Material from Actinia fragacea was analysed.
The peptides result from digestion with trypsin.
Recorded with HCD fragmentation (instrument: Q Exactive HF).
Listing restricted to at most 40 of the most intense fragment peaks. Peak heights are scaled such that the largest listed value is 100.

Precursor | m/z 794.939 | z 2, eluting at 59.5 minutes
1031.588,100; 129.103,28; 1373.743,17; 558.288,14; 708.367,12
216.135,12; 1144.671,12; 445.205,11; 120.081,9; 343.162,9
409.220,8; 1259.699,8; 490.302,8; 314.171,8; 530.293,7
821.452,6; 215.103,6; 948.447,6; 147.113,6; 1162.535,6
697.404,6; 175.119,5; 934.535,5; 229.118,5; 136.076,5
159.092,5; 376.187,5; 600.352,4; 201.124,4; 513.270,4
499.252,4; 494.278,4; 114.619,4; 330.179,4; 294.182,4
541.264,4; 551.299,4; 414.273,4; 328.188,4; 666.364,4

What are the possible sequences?
SKNDLPLIAIDSFR (confidence 0.99)

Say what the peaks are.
{"Imm-F": 120.08, "y1": 175.12, "int. DL-CO": 201.12, "b2": 216.14, "int. DL": 229.12, "b3": 330.18, "int. NDL": 343.16, "y3": 409.22, "b4": 445.21, "a5": 530.29, "b5-NH3": 541.26, "b5": 558.29, "y6": 708.37, "y7": 821.45, "y8": 934.54, "y9": 1031.59, "y10": 1144.67, "y11": 1259.70, "y12": 1373.74}

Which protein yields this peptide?
Endoplasmic reticulum resident protein 44-like (LOC116306711, A0A6P8IZQ9, Actinia tenebrosa), residues 308 to 321.

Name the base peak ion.
m/z 1031.588 = y9; the last 9 residues (PLIAIDSFR), charge 1+.